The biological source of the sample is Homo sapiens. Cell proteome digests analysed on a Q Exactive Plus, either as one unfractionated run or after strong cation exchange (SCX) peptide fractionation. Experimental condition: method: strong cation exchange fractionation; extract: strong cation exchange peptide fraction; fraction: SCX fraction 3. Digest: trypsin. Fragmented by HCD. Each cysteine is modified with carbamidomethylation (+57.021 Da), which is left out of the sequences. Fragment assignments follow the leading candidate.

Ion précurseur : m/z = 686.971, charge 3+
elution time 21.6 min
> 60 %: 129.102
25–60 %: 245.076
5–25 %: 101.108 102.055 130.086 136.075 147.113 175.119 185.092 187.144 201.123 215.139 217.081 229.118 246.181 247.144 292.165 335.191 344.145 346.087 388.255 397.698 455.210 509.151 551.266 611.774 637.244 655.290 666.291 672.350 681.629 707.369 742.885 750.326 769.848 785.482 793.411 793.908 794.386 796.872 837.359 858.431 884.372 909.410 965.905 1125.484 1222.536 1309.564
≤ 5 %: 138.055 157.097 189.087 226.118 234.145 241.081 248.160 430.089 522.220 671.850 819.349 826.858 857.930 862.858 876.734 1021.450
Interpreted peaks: 129.102: y1-H2O, 245.076: internal ED, 611.774: y11^2+, 147.113: y1, 335.191: y3, 655.290: y12^2+, 217.081: internal SE, 1222.536: y11, 837.359: b7, 965.905: y17^2+, 136.075: immonium Y, 666.291: y6, 130.086: y1-NH3, 346.087: internal DDD, 397.698: y7^2+, 637.244: b5, 102.055: immonium E, 344.145: internal DDI, 455.210: y8^2+, 884.372: y16^2+, 185.092: internal SP, 551.266: y5, 750.326: b6, 201.123: internal IS, 292.165: b2, 1125.484: y10, 909.410: y8, 229.118: internal DI, 794.386: y7, 101.108: a1, 509.151: internal YDDD, 1309.564: y12, 248.160: y2, 826.858: y15^2+, 522.220: b4, 189.087: internal ST, 819.349: b7-H2O, 862.858: b15^2+, 157.097: internal SP-CO, 1021.450: b9
Shortlist:
#1 KYDDDISPSEDKDTDSTK (prob. 0.99)
Elemental formula: C84H131N21O39 | Cleavages seen: 16 of 17 | Source protein: Kinesin light chain 1 (KLC1, Q07866) | Protein positions: 156-173 | Organism: Homo sapiens | Order taken from the database: T14-D15